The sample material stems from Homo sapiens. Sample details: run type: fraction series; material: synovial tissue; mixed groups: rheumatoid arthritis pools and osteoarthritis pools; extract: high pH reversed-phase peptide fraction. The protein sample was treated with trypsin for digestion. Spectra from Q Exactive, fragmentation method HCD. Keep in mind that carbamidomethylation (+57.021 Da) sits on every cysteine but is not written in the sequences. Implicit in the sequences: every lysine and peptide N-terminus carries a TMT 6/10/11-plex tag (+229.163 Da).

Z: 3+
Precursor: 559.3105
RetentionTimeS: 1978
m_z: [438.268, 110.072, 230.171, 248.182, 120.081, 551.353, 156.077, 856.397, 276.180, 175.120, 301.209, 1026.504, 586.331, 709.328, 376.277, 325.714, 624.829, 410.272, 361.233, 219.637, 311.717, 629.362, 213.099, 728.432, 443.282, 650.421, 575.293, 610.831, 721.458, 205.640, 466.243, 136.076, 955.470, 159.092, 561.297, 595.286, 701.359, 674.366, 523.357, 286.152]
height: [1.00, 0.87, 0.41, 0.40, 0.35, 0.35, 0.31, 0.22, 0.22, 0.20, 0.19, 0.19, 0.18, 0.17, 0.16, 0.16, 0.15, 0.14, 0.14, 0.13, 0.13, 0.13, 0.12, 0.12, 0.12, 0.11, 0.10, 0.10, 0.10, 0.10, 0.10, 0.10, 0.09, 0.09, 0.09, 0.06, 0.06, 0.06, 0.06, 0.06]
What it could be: {"AHLVAVFNEYQR": 0.99}
Modifications: only the fixed ones | Chemical formula: C74[13C]4H119N20[15N]O20 | Matched intensity: 70% | From protein: Annexin A11 (ANXA11, P50995)
What each peak is:
imm(H) 110.072
imm(F) 120.081
imm(Y) 136.076
y1 175.120
b2++ 219.637
cleaved tag 230.171
b3++ 276.180
y2-NH3 286.152
b1 301.209
b4++ 325.714
b5++ 361.233
a2 410.272
b2 438.268
y3 466.243
a3 523.357
b3 551.353
y4 595.286
y10-H2O++ 610.831
b4 650.421
y5 709.328
b5 721.458
y6 856.397
y7 955.470
y8 1026.504